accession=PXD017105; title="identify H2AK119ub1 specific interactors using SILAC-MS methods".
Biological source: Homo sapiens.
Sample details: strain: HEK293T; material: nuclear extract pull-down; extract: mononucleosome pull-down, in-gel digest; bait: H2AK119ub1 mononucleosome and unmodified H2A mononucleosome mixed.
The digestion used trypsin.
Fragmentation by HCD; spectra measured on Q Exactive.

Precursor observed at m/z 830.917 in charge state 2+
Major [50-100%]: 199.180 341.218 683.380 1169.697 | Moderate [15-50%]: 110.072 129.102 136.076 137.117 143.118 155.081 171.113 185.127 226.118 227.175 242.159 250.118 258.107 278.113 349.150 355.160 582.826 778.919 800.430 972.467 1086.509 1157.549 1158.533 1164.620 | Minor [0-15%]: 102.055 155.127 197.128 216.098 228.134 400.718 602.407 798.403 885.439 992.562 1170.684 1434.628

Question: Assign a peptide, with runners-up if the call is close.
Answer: IINYANSSDPTSGVSK(+8) (0.99)

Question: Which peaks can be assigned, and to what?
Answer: [(136.076, "imm. Y"), (137.117, "y1-H2O"), (155.127, "y1"), (199.180, "a2"), (227.175, "b2"), (228.134, "internal IN"), (242.159, "y2"), (250.118, "internal NY-CO"), (278.113, "internal NY"), (341.218, "b3"), (349.150, "internal NYA"), (683.380, "y7"), (798.403, "y8"), (885.439, "y9"), (972.467, "y10"), (1086.509, "y11"), (1157.549, "y12"), (1158.533, "b11-H2O")]

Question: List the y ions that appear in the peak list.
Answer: y1, y2, y7, y8, y9, y10, y11 and y12.

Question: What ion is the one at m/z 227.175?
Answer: The peak at m/z 227.175 is the ion b2, which here means the first 2 residues (II), charge 1+.